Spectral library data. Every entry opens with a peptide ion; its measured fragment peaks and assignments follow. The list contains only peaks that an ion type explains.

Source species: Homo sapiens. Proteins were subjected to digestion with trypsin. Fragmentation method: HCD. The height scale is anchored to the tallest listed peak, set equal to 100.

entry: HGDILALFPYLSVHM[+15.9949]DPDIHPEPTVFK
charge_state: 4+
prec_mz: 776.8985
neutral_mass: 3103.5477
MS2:
mass=102.056, height=12 imm(E)
mass=110.072, height=78 imm(H)
mass=120.081, height=100 imm(F)
mass=129.103, height=29 y1-18
mass=130.087, height=16 y1-17
mass=136.076, height=29 imm(Y)
mass=147.114, height=23 y1
mass=173.129, height=9 int(LS-28)
mass=195.089, height=17 b2
mass=201.124, height=19 int(LS)
mass=227.103, height=13 int(PE)
mass=251.151, height=27 int(IH)
mass=294.183, height=19 y2
mass=310.116, height=15 b3
mass=423.197, height=14 b4
mass=477.757, height=12 y8^2
mass=534.305, height=16 y9^2
mass=536.283, height=15 b5
mass=591.351, height=18 y5
mass=607.324, height=34 b6
mass=609.299, height=12 b16^3
mass=640.345, height=17 y11^2
mass=720.403, height=43 b7
mass=817.449, height=69 y7
mass=833.425, height=14 y21^3
mass=867.478, height=33 b8
mass=1119.542, height=12 y19^2
$$$$
Probability correct: 0.98